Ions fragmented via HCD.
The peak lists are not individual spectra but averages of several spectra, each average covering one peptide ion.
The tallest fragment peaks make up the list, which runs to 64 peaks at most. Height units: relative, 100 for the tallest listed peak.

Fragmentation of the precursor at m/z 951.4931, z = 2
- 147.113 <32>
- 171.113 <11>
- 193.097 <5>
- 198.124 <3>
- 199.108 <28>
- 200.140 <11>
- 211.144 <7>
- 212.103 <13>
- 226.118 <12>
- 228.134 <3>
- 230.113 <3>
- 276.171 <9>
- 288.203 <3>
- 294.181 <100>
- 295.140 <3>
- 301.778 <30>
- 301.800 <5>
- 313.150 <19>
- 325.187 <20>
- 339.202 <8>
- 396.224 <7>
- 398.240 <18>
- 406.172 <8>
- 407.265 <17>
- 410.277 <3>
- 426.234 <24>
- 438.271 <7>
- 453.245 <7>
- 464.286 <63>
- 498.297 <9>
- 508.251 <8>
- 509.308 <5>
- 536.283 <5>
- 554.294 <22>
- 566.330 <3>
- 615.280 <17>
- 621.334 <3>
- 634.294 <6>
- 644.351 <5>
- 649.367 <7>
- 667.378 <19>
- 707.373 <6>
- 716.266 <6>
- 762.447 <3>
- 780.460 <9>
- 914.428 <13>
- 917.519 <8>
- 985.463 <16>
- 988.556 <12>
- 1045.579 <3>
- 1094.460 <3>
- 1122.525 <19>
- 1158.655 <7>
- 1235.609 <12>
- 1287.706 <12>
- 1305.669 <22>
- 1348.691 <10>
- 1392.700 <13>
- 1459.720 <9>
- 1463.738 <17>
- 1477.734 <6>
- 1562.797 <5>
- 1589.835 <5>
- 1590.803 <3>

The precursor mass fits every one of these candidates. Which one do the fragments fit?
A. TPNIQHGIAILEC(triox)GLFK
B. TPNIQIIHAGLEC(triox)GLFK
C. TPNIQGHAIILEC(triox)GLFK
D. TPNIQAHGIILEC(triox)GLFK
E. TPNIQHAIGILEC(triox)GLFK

TPNIQIIHAGLEC(triox)GLFK, listed as B. Matched b and y ions by option: 15 for A, 23 for B, 15 for C, 15 for D and 15 for E.

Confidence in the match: 0.99
Fragment annotation:
mz,ion
147.113,y1
171.113,a2
199.108,b2
200.140,int. NI-CO
212.103,int. PN
228.134,int. NI
276.171,y2-H2O
294.181,y2
295.140,b3-H2O
313.150,b3
325.187,int. PNI
398.240,a4
407.265,y3
426.234,b4
453.245,int. PNIQ
464.286,y4
536.283,b5-H2O
554.294,b5
566.330,int. PNIQI
615.280,y5
644.351,b12 2+
649.367,b6-H2O
667.378,b6
762.447,b7-H2O
780.460,b7
914.428,y8
917.519,b8
985.463,y9
988.556,b9
1045.579,b10
1122.525,y10
1158.655,b11
1235.609,y11
1287.706,b12
1348.691,y12
1459.720,y13-NH3
1589.835,y14
1590.803,b15-H2O